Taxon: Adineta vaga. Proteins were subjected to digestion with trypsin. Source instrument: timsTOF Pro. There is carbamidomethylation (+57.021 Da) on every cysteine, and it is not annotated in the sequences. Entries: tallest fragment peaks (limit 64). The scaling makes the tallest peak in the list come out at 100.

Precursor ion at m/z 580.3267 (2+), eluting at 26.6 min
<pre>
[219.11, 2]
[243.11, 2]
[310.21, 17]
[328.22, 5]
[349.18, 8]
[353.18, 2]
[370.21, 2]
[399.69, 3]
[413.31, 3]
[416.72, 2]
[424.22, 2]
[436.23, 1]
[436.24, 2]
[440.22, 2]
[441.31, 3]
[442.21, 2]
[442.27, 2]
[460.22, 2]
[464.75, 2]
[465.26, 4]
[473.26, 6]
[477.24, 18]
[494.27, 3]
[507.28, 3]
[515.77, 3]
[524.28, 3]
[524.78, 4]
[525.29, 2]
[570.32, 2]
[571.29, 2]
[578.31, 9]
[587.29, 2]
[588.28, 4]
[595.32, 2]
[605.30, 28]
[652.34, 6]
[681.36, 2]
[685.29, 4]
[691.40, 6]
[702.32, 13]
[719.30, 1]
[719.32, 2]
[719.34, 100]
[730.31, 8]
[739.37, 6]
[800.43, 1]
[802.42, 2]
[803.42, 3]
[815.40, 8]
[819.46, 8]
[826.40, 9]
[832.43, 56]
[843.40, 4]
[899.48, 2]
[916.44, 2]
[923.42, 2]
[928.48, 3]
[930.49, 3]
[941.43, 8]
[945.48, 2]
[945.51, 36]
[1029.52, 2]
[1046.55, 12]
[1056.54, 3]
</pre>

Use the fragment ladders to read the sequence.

Precursor m/z 580.3267 at 2+ works out to 1158.639 Da neutral mass.

y ladder, starting at 19.018 for water plus a proton, read from the C-terminus:
y(n) 349.18: +330.16 = an open gap
y(n) 477.24: +128.06 = Q
y(n) 605.30: +128.06 = Q
y(n) 719.34: +114.04 = N
y(n) 832.43: +113.09 = L/I
y(n) 945.51: +113.08 = L/I
y(n) 1046.55: +101.04 = T
End of the y ladder to MH+: 113.10 = L/I

b ladder, read from the N-terminal end, beginning with a proton (1.007):
b(n) 328.22: +327.21 = an open gap
b(n) 441.31: +113.09 = L/I

These singly charged ions give only part of the sequence: LTLLNQQ{330.16}. Each L may be isoleucine.

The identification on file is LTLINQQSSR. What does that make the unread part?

The gap of 330.16 is SSR, calculated 330.165.
The whole peptide comes to 1158.636 Da, against 1158.639 measured.

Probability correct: 0.99
Peak identities:
| m/z | ion |
|---|---|
| 243.11 | int. NQ |
| 310.21 | b3-H2O |
| 328.22 | b3 |
| 349.18 | y3 |
| 413.31 | a4 |
| 416.72 | y7²⁺ |
| 441.31 | b4 |
| 460.22 | y4-NH3 |
| 464.75 | y8-NH3²⁺ |
| 473.26 | y8²⁺ |
| 477.24 | y4 |
| 587.29 | y5-H2O |
| 588.28 | y5-NH3 |
| 605.30 | y5 |
| 702.32 | y6-NH3 |
| 719.34 | y6 |
| 815.40 | y7-NH3 |
| 832.43 | y7 |
| 928.48 | y8-NH3 |
| 945.51 | y8 |
| 1046.55 | y9 |